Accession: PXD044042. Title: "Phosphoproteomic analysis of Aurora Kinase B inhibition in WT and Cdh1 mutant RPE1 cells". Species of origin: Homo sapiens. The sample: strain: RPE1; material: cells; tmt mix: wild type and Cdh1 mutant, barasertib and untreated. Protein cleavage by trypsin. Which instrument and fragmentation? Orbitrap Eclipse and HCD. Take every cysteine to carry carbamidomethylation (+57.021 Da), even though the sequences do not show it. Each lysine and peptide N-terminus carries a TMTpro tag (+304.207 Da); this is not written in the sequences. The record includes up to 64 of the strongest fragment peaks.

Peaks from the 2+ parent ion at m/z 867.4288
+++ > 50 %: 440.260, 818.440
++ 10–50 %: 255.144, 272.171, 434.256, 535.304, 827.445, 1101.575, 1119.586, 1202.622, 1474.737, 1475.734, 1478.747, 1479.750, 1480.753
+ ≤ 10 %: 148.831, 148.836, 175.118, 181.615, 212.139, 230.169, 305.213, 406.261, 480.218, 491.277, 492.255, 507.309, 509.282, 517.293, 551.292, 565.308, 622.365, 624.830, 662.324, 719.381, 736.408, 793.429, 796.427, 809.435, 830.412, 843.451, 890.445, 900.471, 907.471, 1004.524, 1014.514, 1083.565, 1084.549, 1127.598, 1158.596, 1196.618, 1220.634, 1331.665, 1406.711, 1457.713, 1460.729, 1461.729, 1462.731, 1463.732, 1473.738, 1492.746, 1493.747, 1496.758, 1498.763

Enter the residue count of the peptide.
It has 13 residues.

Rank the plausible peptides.
ETPPNGNLS[Phospho]PAPR - 99%

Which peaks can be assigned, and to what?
{"175.118": "y1", "255.144": "y2-NH3", "272.171": "y2", "305.213": "tag ion", "406.261": "a1", "434.256": "b1", "440.260": "y4", "480.218": "int. PPNGN", "507.309": "a2", "509.282": "y5-H3PO4", "517.293": "b2-H2O", "535.304": "b2", "551.292": "y11-H3PO4++", "622.365": "y6-H3PO4", "736.408": "y7-H3PO4", "793.429": "y8-H3PO4", "818.440": "precursor-H3PO4++", "843.451": "b5", "900.471": "b6", "907.471": "y9-H3PO4", "1004.524": "y10-H3PO4", "1014.514": "b7", "1101.575": "y11-H3PO4", "1127.598": "b8", "1196.618": "b9-H3PO4", "1202.622": "y12-H3PO4"}